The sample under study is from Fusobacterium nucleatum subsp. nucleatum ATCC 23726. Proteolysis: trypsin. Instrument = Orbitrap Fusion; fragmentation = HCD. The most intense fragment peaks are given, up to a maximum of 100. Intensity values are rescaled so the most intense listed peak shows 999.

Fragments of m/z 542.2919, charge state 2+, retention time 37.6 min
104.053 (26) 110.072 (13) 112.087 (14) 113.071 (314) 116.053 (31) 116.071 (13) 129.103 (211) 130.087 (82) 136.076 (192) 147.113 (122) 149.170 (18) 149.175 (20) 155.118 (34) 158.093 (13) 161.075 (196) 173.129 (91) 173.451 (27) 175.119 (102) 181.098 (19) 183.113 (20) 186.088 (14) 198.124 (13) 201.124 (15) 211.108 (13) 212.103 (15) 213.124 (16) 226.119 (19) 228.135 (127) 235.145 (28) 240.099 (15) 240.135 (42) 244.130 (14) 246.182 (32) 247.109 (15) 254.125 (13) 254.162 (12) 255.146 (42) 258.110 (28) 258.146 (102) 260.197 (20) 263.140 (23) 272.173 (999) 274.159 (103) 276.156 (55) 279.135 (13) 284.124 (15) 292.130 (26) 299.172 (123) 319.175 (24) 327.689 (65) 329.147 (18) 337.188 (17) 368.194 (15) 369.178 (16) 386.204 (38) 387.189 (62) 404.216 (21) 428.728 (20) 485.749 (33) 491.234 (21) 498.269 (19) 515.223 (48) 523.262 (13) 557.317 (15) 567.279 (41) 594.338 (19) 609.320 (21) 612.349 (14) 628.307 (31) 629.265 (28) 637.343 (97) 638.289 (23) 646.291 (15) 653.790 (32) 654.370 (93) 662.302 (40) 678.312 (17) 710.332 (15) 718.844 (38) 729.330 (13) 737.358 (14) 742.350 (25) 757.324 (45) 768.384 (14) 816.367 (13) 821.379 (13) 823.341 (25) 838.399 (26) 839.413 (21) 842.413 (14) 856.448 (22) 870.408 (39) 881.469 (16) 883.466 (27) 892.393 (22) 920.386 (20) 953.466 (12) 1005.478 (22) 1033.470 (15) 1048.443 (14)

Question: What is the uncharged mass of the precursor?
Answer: Mass (neutral) 1082.569 Da, computed as (m/z − 1.00728) × 2.

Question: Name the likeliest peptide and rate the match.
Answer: LNAMPPRER
Confidence: confident

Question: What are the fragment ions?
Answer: 104.053 immonium M, 112.087 immonium R-NH3, 158.093 y1-NH3, 175.119 y1, 211.108 b2-NH3, 228.135 b2, 299.172 b3, 319.175 y5-NH3++, 327.689 y5++, 428.728 y7++, 485.749 y8++, 557.317 y4, 637.343 y5-NH3, 654.370 y5, 768.384 y6-NH3, 839.413 y7-NH3, 856.448 y7, 953.466 y8-NH3